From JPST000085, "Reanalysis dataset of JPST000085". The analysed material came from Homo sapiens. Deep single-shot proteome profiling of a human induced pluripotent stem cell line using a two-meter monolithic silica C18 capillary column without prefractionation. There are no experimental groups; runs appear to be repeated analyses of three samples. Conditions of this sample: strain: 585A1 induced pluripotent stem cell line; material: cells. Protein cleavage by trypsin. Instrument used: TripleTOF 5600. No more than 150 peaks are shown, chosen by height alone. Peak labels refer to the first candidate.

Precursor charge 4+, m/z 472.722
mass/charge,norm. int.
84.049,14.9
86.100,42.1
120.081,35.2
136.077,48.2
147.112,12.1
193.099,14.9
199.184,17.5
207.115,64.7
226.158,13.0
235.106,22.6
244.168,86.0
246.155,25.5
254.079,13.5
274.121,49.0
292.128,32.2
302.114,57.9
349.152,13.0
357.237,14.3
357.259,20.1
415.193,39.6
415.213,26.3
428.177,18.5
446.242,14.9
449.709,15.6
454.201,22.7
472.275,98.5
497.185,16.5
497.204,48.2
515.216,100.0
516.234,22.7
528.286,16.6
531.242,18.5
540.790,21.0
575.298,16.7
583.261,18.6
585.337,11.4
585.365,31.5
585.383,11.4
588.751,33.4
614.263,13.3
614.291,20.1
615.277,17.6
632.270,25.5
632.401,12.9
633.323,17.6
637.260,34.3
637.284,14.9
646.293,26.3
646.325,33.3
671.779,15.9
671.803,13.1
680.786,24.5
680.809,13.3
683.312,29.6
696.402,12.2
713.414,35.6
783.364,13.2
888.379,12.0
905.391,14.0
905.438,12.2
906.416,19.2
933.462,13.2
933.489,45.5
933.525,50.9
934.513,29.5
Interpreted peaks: 246.16 y(2); 446.24 y(4); 646.33 y(6); 783.36 y(7); 449.71 y(8)++; 531.24 y(9)++; 588.75 y(10)++; 632.27 y(11)++; 680.79 y(12)++; 454.20 y(12)+++; 302.11 b(2); 415.19 b(3); 528.29 b(4); 671.78 y(12)-H2O++; 274.12 a(2); 86.10 imm. L/I; 136.08 imm. Y
Top hit: DWILPSDYDHAEAEAR 99%
PTMs: none; Elemental formula: C83H118N22O29; Explained intensity: 28%; Bond coverage: 11 of 15; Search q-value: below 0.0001; Residues the ladder does not order: D1-W2, A11-E12, A13-E14, A15-R16